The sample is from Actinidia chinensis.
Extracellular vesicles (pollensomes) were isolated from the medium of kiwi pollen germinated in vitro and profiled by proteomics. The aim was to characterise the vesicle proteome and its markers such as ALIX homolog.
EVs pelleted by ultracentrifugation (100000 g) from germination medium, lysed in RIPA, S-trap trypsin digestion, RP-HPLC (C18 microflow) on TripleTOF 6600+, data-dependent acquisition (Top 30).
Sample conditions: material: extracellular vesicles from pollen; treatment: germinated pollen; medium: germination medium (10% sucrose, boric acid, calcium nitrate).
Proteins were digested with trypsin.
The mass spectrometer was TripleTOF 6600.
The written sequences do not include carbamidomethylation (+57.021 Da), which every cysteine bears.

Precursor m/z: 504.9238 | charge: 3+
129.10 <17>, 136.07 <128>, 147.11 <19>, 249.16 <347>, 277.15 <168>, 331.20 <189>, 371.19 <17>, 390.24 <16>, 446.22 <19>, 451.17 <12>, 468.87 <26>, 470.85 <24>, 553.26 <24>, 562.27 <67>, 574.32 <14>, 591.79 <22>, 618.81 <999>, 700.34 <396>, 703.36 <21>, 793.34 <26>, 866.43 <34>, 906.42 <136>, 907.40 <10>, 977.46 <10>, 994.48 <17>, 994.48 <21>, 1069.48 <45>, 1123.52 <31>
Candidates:
1. LYIEQYEKDPSK	confident
PTMs: none
Chemical formula: C69H105N15O23
Calculated monoisotopic mass: 1511.7508 Da
Error: -0.8 ppm
Intensity explained: 90%
Backbone bonds with an ion: 10 of 11
Order taken from the database: P10-S11
Ions assigned:
129.10	y1-H2O
136.07	imm(Y)
147.11	y1
249.16	a2
277.15	b2
331.20	y3
371.19	IEQ internal
390.24	b3
446.22	y4
553.26	y9-H2O^2
562.27	y9^2
574.32	y5
591.79	b9^2
618.81	y10^2
700.34	y11^2
703.36	y6
866.43	y7
977.46	y8-NH3
994.48	y8
1123.52	y9